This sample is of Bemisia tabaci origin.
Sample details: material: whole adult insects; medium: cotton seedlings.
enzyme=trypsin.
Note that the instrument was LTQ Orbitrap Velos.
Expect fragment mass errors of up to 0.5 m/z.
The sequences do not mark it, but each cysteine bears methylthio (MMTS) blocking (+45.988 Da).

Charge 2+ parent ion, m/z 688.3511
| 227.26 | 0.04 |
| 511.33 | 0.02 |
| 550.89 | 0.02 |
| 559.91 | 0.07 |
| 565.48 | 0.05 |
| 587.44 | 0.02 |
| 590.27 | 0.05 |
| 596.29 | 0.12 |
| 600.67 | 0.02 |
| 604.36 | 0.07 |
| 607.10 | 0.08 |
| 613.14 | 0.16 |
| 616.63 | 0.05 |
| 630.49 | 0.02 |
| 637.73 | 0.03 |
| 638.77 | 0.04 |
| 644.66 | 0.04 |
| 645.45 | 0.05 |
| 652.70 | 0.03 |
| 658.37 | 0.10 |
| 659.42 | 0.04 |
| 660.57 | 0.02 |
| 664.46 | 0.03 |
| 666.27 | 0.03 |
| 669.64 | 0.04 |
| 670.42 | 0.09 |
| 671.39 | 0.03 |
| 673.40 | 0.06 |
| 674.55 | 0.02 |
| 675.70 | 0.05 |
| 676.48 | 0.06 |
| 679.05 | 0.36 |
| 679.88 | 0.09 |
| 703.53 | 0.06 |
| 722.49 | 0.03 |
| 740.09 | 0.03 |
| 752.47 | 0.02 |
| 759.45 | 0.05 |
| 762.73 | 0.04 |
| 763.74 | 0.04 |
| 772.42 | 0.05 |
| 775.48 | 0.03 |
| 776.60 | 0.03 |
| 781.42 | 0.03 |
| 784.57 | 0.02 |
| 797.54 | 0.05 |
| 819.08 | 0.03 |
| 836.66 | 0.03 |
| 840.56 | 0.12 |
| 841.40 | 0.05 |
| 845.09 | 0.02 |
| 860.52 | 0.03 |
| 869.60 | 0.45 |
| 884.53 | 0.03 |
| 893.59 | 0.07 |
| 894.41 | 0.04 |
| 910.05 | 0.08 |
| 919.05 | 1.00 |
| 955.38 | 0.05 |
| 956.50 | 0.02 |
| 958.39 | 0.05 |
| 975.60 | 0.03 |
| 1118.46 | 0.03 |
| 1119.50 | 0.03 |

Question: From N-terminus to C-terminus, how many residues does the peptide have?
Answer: A total of 12 residues.

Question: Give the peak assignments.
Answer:
y5 604.36
y6 +V 703.53
y7 +H 840.56
b6 673.40
b7 +V 772.42
y5-17 587.44
prec-18^2 679.05
b6+i 674.55
y7+i 841.40

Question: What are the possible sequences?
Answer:
* SGIYDHVWGTLK - very strong, 99%

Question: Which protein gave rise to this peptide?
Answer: Cathepsin B (A0A1W5KJU0), residues 126 to 137; the same sequence is also encoded elsewhere (other genes: 1).